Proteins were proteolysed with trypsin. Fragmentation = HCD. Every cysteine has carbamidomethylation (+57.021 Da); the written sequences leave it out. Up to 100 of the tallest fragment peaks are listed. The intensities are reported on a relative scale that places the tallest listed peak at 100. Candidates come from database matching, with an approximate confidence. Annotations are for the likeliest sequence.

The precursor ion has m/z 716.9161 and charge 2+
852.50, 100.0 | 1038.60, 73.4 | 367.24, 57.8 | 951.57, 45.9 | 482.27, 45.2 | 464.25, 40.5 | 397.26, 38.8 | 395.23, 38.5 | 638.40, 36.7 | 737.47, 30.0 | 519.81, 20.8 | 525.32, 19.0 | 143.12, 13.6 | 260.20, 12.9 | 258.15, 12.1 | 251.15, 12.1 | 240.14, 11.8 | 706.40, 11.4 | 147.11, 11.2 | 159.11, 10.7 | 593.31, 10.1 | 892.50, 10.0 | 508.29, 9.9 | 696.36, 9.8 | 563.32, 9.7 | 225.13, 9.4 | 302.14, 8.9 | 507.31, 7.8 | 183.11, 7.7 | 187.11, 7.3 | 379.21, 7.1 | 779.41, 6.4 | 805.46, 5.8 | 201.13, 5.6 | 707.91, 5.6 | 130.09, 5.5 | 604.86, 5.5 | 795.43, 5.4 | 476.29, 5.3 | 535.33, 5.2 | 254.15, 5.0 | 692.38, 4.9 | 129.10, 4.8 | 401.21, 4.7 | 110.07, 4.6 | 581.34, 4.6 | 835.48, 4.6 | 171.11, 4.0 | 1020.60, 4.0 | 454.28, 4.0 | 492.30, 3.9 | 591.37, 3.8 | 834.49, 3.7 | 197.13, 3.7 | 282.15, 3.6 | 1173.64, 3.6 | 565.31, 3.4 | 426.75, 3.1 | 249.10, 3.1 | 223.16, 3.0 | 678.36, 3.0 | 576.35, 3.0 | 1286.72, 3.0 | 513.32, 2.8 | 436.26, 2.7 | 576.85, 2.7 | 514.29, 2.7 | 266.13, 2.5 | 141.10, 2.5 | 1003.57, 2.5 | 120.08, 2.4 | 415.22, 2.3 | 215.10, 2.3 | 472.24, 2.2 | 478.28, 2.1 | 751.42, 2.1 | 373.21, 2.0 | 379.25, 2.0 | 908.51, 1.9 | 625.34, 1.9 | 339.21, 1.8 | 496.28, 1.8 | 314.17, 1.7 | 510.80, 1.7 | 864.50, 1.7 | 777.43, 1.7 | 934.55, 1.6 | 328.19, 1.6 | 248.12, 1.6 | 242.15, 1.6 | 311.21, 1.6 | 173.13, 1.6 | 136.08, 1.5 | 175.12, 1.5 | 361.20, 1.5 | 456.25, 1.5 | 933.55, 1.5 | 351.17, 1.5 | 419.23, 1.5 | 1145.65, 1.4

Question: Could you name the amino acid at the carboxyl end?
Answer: K = lysine.

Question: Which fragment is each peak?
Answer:
ion	m/z
y1 +K	147.11
y2 +L	260.20
y3 +H	397.26
y4 +Q	525.32
y5 +L	638.40
y6 +V	737.47
y7 +D	852.50
y7^2+	426.75
y8 +V	951.57
y8^2+	476.29
y9 +S	1038.60
y9^2+	519.81
y11^2+ +GL	604.86
b2 +[-17.0265]-QL	225.13
b3 +G	282.15
b4 +L	395.23
b5 +S	482.27
b6 +V	581.34
b7 +D	696.36
b8 +V	795.43
b9 +L	908.51
b11 +QH	1173.64
b12 +L	1286.72
y1-18	129.10
y1-17	130.09
y3-18	379.25
y4-18	507.31
y4-17	508.29
y7-18	834.49
y7-17	835.48
y8-18	933.55
y8-17	934.55
y9-18	1020.60
y9-18^2+	510.80
b5-18	464.25
b6-18	563.32
a2	197.13
a3	254.15
a4	367.24
prec-18^2+	707.91
int LG-28	143.12
int SV-28	159.11
int LG	171.11
int LS-28	173.13
int LS-18	183.11
int SV	187.11
int LS	201.13
int VD	215.10
int HL-28	223.16
int GLS-18	240.14
int LQ	242.15
int HL	251.15
int GLS	258.15
int QH	266.13
int SVD	302.14
int VDV	314.17
int DVL	328.19
int LQH	379.21
int SVDV	401.21
int LSVD	415.22
int DVLQ	456.25
int VLQH	478.28
int LQHL	492.30
immonium H	110.07

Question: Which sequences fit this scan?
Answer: [-17.0265]-QLGLSVDVLQHLK (99%)

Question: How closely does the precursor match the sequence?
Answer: Against the calculated m/z of 716.9116, the error is +6.3 ppm.

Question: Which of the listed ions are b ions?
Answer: b2, b3, b4, b5, b6, b7, b8, b9, b11 and b12.

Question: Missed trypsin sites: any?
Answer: None.